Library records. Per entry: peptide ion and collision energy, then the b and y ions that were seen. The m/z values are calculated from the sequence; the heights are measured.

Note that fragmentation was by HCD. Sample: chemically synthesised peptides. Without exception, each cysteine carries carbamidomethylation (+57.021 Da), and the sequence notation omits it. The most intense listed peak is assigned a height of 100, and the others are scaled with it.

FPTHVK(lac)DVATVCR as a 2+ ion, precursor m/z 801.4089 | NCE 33
1267.668  11% = b11, 1067.552  18% = b9, 996.515  27% = b8, 897.446  62% = b7, 782.420  33% = b6,
582.303  100% = b5, 483.235  99% = b4, 346.176  30% = b3, 245.128  68% = b2, 175.119  91% = y1

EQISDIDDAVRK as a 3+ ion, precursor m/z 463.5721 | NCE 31
1018.516  13% = y9, 931.484  13% = y8, 816.457  11% = y7, 703.373  63% = y6, 588.346  26% = y5,
573.251  2% = b5, 566.304  37% = y10 2+, 509.762  100% = y9 2+, 473.319  24% = y4, 466.246  22% = y8 2+,
408.732  45% = y7 2+, 402.282  15% = y3, 371.193  10% = b3, 352.190  11% = y6 2+, 303.214  9% = y2,
294.677  13% = y5 2+, 258.108  26% = b2, 237.163  6% = y4 2+, 201.645  1% = y3 2+, 152.111  1% = y2 2+,
147.113  47% = y1

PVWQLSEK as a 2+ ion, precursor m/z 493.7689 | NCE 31
889.478  32% = y7, 840.425  1% = b7, 790.409  100% = y6, 711.382  1% = b6, 624.350  3% = b5,
604.330  17% = y5, 511.266  11% = b4, 476.271  72% = y4, 445.243  2% = y7 2+, 395.708  1% = y6 2+,
383.208  9% = b3, 363.187  22% = y3, 276.155  9% = y2, 197.128  49% = b2, 147.113  40% = y1

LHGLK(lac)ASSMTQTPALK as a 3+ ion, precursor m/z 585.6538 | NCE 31
1226.620  1% = b11, 1134.582  1% = y11, 1098.561  1% = b10, 1063.545  1% = y10, 997.514  10% = b9,
976.513  15% = y9, 889.481  23% = y8, 866.473  32% = b8, 821.435  5% = y15 2+, 779.441  22% = b7,
758.441  85% = y7, 724.395  1% = y13 2+, 712.864  5% = b13 2+, 692.409  48% = b6, 664.337  8% = b12 2+,
657.393  62% = y6, 621.372  27% = b5, 567.795  13% = y11 2+, 549.784  2% = b10 2+, 529.334  45% = y5,
445.244  9% = y8 2+, 433.740  5% = b8 2+, 428.287  100% = y4, 421.256  27% = b4, 390.224  10% = b7 2+,
379.724  2% = y7 2+, 346.708  28% = b6 2+, 331.234  3% = y3, 329.200  19% = y6 2+, 311.190  35% = b5 2+,
308.172  9% = b3, 260.197  24% = y2, 251.150  53% = b2, 147.113  64% = y1

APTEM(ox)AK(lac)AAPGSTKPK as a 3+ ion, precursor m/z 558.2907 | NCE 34
888.413  44% = b8, 817.376  32% = b7, 714.414  100% = y7, 617.362  31% = y6, 444.710  9% = b8 2+,
409.192  17% = b7 2+, 399.187  20% = b4, 357.711  65% = y7 2+, 270.145  33% = b3, 244.166  18% = y2,
169.097  16% = b2, 147.113  52% = y1

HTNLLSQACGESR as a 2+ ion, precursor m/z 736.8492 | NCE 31
1335.632  19% = y12, 1234.584  37% = y11, 1211.547  6% = b11, 1120.542  14% = y10, 1025.483  2% = b9,
1007.457  20% = y9, 894.373  36% = y8, 807.341  8% = y7, 794.416  1% = b7, 679.283  5% = y6,
608.246  7% = y5, 579.325  100% = b5, 466.241  13% = b4, 391.194  3% = y3, 353.157  8% = b3,
262.151  28% = y2, 239.114  37% = b2, 175.119  60% = y1

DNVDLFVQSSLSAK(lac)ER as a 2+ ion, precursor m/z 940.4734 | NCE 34
1323.690  27% = y11, 1176.622  27% = y10, 1077.553  35% = y9, 949.495  31% = y8, 931.452  13% = b8,
444.173  11% = b4, 230.077  21% = b2, 175.119  100% = y1